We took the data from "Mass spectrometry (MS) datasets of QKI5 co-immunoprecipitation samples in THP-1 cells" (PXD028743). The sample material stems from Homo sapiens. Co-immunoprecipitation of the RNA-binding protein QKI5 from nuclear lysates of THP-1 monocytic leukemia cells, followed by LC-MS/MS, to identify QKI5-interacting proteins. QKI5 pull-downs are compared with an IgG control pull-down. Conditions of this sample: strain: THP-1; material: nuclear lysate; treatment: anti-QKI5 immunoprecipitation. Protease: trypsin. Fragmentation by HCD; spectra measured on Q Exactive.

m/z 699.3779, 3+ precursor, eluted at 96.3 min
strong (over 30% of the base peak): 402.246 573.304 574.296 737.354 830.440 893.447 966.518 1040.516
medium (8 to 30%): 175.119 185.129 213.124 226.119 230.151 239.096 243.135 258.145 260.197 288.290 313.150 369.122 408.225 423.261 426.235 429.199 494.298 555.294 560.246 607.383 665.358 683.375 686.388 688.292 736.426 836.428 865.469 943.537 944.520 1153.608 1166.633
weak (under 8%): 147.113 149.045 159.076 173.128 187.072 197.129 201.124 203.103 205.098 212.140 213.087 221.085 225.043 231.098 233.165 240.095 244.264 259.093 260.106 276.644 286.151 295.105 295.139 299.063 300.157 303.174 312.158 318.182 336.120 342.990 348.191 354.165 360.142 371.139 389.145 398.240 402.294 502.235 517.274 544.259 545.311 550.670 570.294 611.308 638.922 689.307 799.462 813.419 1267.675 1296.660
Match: [Carbamidomethyl]-VTPQSLFILFGVYGDVQR
Estimated confidence: weak
Observed mass: 2095.112 Da
Identified fragments:
y(8) 893.45
y(6) 737.35
y(9) 1040.52
y(5) 574.30
b(7) 830.44
int(PQSLF) 573.30
y(3) 402.25
b(6)-18 665.36
b(8) 943.54
y(7) 836.43
b(2) 258.15
y(10) 1153.61
a(2) 230.15
int(PQSLFI) 686.39
int(PQ) 226.12
b(6) 683.38
int(PQS) 313.15
int(PQSL) 426.24
y(1) 175.12
y(4) 517.27
int(PQS-18) 295.14
b(5) 570.29
int(LFG) 318.18
b(7)-17 813.42
int(SL) 201.12
int(SLF) 348.19
int(SL-28) 173.13
int(YGD) 336.12
int(FG) 205.10
y(2) 303.17
y(2)-17 286.15